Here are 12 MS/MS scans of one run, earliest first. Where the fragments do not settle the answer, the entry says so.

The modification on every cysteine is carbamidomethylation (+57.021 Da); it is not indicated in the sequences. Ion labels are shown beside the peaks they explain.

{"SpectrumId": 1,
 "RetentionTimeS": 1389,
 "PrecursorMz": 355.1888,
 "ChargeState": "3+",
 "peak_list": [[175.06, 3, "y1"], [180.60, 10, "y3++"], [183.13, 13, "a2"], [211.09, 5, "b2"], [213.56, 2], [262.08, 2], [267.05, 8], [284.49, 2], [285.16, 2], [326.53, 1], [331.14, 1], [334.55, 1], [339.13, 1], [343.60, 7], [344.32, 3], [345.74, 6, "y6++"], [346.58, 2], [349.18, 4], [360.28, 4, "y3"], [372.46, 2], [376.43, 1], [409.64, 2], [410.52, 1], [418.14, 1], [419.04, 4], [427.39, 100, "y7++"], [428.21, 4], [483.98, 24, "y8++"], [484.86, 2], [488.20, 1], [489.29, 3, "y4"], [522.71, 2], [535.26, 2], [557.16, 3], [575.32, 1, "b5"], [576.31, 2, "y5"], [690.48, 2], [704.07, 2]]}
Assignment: PIYNSEGKR, very strong
Mods: none
Molecular formula: C46H74N14O15
Matched intensity: 72%
Bond coverage: 7 of 8
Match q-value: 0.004
Protein: Splicing factor 1 (Sf1, Q64213)
Precursor neutral mass: 1062.545 Da

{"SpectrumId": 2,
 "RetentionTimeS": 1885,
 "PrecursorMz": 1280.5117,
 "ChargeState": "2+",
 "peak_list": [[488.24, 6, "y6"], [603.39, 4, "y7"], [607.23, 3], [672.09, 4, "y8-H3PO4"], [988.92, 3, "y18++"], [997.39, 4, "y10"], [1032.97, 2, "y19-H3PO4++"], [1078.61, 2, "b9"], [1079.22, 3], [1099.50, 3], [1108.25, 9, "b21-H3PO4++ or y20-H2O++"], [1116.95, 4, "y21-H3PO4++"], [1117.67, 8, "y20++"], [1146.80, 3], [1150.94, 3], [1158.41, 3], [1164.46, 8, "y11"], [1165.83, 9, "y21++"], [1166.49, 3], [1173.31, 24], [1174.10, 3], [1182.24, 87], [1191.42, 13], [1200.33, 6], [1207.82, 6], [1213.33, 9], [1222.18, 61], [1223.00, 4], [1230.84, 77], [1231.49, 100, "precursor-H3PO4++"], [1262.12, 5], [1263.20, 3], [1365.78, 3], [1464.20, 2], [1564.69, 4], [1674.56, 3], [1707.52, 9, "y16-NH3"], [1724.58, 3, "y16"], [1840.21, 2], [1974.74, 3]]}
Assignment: VEPAWHDQDETSS[+79.9663]VKS[+79.9663]DGAGGAR with an M+1 precursor, moderate / VEPAWHDQDETS[+79.9663]SVKS[+79.9663]DGAGGAR with an M+1 precursor, very weak / VEPAWHDQDET[+79.9663]SSVKS[+79.9663]DGAGGAR with an M+1 precursor, very weak
These differ only in where the modification sits.
Protein: La-related protein 1 (Larp1, Q6ZQ58)
Precursor neutral mass: 2559.009 Da (M+1 peak)

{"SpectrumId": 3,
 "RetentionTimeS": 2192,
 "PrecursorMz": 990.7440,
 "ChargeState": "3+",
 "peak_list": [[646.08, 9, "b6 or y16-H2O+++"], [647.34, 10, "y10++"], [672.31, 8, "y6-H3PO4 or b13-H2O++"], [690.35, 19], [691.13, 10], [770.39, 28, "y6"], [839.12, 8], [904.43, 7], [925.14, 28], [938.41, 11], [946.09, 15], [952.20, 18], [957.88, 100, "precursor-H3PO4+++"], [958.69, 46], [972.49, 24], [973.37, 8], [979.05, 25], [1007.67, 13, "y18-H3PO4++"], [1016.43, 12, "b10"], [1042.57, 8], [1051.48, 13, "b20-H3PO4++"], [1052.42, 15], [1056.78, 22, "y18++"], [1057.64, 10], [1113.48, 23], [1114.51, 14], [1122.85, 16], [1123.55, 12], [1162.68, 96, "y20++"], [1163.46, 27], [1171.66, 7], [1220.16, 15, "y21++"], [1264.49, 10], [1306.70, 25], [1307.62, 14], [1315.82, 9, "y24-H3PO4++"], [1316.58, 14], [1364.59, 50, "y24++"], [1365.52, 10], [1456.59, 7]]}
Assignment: LQDSSDPDTGSEEEVSSRLS[+79.9663]PPHS[+79.9663]PR with an M+1 precursor, weak / LQDSSDPDTGSEEEVSS[+79.9663]RLSPPHS[+79.9663]PR with an M+1 precursor, very weak / LQDSSDPDTGSEEEVS[+79.9663]SRLSPPHS[+79.9663]PR with an M+1 precursor, very weak / LQDSSDPDTGS[+79.9663]EEEVSSRLSPPHS[+79.9663]PR with an M+1 precursor, very weak
These differ only in where the modification sits.
Precursor neutral mass: 2969.210 Da (M+1 peak)

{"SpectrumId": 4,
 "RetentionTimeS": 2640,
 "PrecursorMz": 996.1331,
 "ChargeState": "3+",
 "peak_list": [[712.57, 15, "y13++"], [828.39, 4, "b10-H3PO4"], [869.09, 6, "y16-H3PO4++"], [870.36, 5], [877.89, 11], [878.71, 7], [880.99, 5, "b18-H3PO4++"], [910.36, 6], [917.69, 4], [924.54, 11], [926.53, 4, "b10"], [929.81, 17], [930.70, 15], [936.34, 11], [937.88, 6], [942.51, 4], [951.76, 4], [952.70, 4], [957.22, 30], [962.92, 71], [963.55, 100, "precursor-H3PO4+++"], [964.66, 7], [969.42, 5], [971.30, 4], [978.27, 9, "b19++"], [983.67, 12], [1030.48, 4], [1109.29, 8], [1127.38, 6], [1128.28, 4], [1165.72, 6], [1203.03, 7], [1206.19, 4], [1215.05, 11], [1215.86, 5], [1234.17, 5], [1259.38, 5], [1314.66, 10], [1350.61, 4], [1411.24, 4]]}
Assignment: TGQAGSLSGS[+79.9663]PKPFS[+79.9663]PQAPTPIMTKPDK with an M+1 precursor, very weak / TGQAGS[+79.9663]LSGSPKPFS[+79.9663]PQAPTPIMTKPDK with an M+1 precursor, very weak / TGQAGSLS[+79.9663]GSPKPFS[+79.9663]PQAPTPIMTKPDK with an M+1 precursor, very weak / TGQAGS[+79.9663]LSGS[+79.9663]PKPFSPQAPTPIMTKPDK with an M+1 precursor, very weak
These differ only in where the modification sits.
Precursor neutral mass: 2985.377 Da (M+1 peak)

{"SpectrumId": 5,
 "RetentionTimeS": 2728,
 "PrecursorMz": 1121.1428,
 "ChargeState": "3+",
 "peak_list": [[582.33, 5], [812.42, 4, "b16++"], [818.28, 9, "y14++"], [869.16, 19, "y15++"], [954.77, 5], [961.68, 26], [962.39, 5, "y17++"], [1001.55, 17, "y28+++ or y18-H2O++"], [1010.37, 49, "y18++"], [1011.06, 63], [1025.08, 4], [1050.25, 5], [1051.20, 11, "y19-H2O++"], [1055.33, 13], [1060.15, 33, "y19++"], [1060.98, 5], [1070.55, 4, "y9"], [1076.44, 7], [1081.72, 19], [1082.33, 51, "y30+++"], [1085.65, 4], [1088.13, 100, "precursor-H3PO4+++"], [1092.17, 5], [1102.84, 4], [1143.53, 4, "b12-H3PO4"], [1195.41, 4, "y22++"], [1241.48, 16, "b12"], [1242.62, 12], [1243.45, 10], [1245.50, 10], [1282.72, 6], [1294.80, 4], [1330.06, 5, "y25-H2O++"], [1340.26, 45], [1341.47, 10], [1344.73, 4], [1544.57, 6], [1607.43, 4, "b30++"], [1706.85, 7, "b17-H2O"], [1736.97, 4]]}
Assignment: NKDS[+79.9663]ASDTASAIVPSVTPSVDS[+79.9663]DDESFSKDK with an M+2 precursor, very weak / NKDSAS[+79.9663]DTASAIVPSVTPSVDS[+79.9663]DDESFSKDK with an M+2 precursor, very weak / NKDS[+79.9663]ASDTASAIVPSVTPS[+79.9663]VDSDDESFSKDK with an M+2 precursor, very weak / NKDSAS[+79.9663]DTASAIVPSVTPS[+79.9663]VDSDDESFSKDK with an M+2 precursor, very weak
These differ only in where the modification sits.
Precursor neutral mass: 3360.407 Da (M+2 peak)

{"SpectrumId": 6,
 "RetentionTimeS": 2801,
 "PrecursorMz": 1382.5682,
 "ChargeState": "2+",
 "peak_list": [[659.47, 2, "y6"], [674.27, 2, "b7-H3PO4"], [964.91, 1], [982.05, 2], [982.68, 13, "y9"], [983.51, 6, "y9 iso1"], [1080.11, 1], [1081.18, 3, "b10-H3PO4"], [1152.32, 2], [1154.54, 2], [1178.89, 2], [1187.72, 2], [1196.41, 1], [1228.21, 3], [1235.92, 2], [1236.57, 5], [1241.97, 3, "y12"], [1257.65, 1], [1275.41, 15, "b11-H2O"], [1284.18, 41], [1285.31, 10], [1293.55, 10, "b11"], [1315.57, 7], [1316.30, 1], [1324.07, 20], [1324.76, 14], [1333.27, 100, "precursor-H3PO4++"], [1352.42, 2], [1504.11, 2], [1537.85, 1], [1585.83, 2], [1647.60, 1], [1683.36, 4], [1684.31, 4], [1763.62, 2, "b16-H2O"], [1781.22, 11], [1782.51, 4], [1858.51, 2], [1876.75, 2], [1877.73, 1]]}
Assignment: HGS[+79.9663]GADS[+79.9663]DYENTQSGDPLLGLEGKR with an M+1 precursor, moderate / HGS[+79.9663]GADS[+79.9663]DYEN[+0.9840]TQSGDPLLGLEGKR, very weak
A deamidated peptide is hard to tell from a heavier isotope of the unmodified one.
Protein: ARF GTPase-activating protein GIT1 (Git1, Q68FF6)
Precursor neutral mass: 2763.122 Da (M+1 peak)

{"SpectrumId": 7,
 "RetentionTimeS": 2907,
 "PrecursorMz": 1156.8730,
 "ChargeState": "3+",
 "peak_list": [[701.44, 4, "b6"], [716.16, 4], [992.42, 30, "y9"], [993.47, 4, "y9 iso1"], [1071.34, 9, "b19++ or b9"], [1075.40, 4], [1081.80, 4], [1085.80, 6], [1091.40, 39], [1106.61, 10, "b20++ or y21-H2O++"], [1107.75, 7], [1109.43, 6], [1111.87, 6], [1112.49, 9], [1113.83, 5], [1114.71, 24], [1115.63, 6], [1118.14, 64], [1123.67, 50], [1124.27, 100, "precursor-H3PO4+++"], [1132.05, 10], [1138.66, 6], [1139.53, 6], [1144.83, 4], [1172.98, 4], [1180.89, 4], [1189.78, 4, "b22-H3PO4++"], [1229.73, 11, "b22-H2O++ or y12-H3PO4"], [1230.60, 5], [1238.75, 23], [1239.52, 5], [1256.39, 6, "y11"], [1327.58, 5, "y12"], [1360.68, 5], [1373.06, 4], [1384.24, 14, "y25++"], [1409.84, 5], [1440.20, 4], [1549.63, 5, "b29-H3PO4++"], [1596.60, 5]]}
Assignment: TLKETQPWSS[+79.9663]PKGSEGYLAATYPAVGQTS[+79.9663]PR with an M+1 precursor, weak / TLKETQPWSSPKGS[+79.9663]EGYLAATYPAVGQTS[+79.9663]PR with an M+1 precursor, very weak / TLKETQPWS[+79.9663]SPKGSEGYLAATYPAVGQTS[+79.9663]PR with an M+1 precursor, very weak / TLKETQPWSS[+79.9663]PKGSEGYLAATYPAVGQT[+79.9663]SPR with an M+1 precursor, very weak
These differ only in where the modification sits.
Precursor neutral mass: 3467.597 Da (M+1 peak)

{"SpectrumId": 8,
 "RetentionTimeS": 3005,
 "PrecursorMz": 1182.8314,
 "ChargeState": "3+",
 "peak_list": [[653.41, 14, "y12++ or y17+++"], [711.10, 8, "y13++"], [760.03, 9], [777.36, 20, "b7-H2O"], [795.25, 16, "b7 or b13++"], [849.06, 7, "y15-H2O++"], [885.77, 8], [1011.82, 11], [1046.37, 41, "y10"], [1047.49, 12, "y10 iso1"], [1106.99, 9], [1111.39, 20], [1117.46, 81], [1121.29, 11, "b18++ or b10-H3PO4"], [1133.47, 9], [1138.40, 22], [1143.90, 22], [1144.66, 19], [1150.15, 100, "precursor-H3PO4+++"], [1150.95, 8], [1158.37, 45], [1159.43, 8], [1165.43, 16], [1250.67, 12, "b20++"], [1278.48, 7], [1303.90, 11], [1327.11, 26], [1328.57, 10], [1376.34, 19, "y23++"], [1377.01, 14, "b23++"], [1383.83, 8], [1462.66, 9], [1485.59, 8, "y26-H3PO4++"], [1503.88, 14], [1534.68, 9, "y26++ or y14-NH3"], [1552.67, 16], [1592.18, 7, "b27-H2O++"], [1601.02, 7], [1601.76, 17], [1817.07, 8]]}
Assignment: NLLHSTEPS[+79.9663]CDS[+79.9663]SNEYMDMKPGVSYVVPTK with an M+1 precursor, very weak / NLLHSTEPS[+79.9663]CDSS[+79.9663]NEYMDMKPGVSYVVPTK with an M+1 precursor, very weak / NLLHSTEPSCDS[+79.9663]S[+79.9663]NEYMDMKPGVSYVVPTK with an M+1 precursor, very weak
These differ only in where the modification sits.
Precursor neutral mass: 3545.472 Da (M+1 peak)

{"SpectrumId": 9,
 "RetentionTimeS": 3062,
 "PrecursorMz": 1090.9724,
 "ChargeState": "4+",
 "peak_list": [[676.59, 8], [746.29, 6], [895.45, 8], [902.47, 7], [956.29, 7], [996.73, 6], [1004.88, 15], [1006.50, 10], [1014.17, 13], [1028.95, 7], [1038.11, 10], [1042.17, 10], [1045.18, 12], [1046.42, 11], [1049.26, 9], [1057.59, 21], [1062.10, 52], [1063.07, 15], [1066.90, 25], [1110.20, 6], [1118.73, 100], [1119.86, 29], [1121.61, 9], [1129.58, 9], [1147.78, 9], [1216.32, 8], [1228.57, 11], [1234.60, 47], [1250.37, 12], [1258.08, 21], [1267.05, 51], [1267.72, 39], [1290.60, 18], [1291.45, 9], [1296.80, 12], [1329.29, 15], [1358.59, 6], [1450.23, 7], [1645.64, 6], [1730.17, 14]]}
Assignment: unidentified
Precursor neutral mass: 4359.860 Da

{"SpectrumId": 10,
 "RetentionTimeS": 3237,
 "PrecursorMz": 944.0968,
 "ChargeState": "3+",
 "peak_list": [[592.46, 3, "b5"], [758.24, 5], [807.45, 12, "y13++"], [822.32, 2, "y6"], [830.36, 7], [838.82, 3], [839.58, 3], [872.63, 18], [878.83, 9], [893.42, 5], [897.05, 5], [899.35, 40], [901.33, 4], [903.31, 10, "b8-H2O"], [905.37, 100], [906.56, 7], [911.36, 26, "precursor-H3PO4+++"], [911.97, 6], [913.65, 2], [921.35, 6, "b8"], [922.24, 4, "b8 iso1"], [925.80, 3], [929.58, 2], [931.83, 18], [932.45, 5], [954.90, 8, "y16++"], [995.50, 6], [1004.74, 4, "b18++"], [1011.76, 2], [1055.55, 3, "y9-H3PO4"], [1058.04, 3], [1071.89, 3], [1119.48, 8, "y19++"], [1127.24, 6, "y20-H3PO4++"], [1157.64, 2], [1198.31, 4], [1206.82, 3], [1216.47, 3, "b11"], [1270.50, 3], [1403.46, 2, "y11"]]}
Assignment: ELVHLSELPPTPLHISEDSS[+79.9663]S[+79.9663]PER with an M+1 precursor, very weak / ELVHLSELPPTPLHISEDS[+79.9663]SS[+79.9663]PER with an M+1 precursor, very weak / ELVHLSELPPTPLHIS[+79.9663]EDSSS[+79.9663]PER with an M+1 precursor, very weak / ELVHLSELPPTPLHISEDS[+79.9663]S[+79.9663]SPER with an M+1 precursor, very weak
These differ only in where the modification sits.
Protein: NAD-dependent protein deacetylase sirtuin-1 (Sirt1, Q923E4)
Precursor neutral mass: 2829.269 Da (M+1 peak)

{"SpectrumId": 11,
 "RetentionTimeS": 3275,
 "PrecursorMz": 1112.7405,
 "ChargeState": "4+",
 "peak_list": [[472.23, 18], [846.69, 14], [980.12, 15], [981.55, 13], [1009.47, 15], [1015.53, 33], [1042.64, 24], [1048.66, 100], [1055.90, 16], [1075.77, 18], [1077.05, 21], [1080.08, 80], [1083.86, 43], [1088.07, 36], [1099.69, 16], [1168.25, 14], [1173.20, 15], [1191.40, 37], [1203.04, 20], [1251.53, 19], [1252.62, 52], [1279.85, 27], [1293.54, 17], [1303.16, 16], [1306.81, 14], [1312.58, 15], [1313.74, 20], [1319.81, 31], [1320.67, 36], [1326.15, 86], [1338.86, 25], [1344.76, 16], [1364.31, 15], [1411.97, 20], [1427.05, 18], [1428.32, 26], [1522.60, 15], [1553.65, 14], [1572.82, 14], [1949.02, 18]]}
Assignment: no peptide assigned
Precursor neutral mass: 4446.933 Da

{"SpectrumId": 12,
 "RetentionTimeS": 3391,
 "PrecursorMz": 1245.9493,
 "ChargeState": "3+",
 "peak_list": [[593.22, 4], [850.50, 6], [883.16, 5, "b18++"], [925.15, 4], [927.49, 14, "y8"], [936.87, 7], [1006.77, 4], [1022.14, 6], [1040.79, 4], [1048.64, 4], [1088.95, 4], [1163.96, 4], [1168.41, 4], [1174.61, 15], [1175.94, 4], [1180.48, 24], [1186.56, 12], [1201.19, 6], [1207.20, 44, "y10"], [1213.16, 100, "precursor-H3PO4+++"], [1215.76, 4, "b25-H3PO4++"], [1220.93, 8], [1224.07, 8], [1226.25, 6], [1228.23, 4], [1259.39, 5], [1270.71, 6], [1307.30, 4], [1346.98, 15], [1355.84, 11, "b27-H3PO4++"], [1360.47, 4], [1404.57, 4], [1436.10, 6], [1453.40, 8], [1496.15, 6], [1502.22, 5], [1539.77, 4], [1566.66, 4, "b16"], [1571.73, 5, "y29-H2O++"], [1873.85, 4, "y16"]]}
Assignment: SSSSLLASPSHIAAKEPTPSIAS[+79.9663]DIS[+79.9663]LPIATQELR with an M+1 precursor, very weak / SSSSLLASPSHIAAKEPTPS[+79.9663]IASDIS[+79.9663]LPIATQELR with an M+1 precursor, very weak / SSSSLLAS[+79.9663]PSHIAAKEPT[+79.9663]PSIASDISLPIATQELR with an M+1 precursor, very weak
These differ only in where the modification sits.
Precursor neutral mass: 3734.826 Da (M+1 peak)

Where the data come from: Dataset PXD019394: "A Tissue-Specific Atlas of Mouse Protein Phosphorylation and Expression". The origin of the sample is Mus musculus. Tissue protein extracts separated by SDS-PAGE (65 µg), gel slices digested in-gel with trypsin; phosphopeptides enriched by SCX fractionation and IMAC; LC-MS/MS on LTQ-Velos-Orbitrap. The sample: run type: fraction series; material: testis; extract: phosphopeptides, SCX-IMAC enrichment; fraction: 8. Protease: trypsin. The peptide ions were fragmented by CID. The fragment scans are low resolution (about ±0.5 m/z).